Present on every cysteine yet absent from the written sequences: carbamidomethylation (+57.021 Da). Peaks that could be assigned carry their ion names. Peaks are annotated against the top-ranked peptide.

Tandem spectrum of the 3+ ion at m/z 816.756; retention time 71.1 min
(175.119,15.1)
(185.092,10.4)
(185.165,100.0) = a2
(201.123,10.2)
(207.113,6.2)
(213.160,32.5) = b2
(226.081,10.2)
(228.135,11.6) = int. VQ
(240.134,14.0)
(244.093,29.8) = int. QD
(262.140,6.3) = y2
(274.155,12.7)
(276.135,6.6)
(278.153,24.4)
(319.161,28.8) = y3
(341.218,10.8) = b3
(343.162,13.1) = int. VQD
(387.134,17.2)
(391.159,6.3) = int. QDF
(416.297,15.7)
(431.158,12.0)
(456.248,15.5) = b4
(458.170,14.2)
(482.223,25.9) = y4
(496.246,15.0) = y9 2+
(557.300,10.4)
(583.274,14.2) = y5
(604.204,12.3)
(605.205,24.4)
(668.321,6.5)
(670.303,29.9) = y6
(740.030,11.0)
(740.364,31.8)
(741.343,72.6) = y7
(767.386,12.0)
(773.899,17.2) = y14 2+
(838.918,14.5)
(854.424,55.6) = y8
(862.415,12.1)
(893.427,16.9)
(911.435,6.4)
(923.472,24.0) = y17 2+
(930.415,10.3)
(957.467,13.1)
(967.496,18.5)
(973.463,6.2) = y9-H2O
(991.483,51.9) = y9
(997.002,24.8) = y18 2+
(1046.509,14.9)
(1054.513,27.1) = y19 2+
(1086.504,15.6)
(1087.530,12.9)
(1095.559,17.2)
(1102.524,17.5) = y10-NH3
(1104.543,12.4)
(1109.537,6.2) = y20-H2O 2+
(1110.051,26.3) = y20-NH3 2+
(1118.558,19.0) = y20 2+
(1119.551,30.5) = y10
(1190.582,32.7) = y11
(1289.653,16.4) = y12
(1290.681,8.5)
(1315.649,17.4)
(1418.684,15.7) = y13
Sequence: LVQDFGLEKEVAQHLASTYGDK
Confidence: 99%
Other possibilities: none
Modified residues: none
Intensity explained: 63%
Backbone bonds with an ion: 17 of 21
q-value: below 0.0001
Protein match: Glycerol-3-phosphate dehydrogenase (DPMN_189351, A0A9D4DUQ8)
Location: 484-505
Measured neutral mass: 2447.246 Da
Order not fixed by the main ion series: L1-V2, G6-E8, D21-K22

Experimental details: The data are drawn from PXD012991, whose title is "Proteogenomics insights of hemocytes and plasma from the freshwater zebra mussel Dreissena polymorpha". The sample was prepared from Dreissena polymorpha. The protein sample was treated with trypsin for digestion. The peptides were measured on Q Exactive.